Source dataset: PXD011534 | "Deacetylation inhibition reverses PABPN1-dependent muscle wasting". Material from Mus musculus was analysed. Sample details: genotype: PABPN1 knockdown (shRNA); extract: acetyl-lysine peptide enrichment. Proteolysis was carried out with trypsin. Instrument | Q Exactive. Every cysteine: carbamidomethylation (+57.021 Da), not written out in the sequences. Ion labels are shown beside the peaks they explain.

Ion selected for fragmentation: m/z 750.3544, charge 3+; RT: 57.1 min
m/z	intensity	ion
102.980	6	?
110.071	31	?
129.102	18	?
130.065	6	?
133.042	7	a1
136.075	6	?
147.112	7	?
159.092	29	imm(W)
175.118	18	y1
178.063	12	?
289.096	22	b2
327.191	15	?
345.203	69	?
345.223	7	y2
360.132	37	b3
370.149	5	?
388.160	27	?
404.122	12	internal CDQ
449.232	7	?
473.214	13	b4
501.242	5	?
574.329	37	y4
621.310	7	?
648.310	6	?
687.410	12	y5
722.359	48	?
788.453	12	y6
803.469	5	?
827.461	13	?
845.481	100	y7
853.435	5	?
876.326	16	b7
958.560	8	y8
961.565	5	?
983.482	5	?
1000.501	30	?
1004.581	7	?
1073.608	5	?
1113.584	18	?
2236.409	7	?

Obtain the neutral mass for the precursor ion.
Evaluating 3 × (m/z − 1.00728) gives 2248.041 Da.

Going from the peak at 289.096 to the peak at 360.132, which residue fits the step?
A gap of 71.036 fits alanine (A), residue mass 71.037.

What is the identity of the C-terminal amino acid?
Arginine, i.e. R.

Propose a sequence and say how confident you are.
{"CQAICDQWDNLGTLTQK[+42.0106]R": "very strong, 99%"}

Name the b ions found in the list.
b2, b3, b4 and b7.

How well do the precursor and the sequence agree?
The calculated m/z is 750.3528, so the error is +2.2 ppm.

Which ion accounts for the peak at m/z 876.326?
That's b7 at m/z 876.326, in other words the first 7 residues (CQAICDQ), charge 1+.

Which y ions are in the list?
y1, y2, y4, y5, y6, y7 and y8.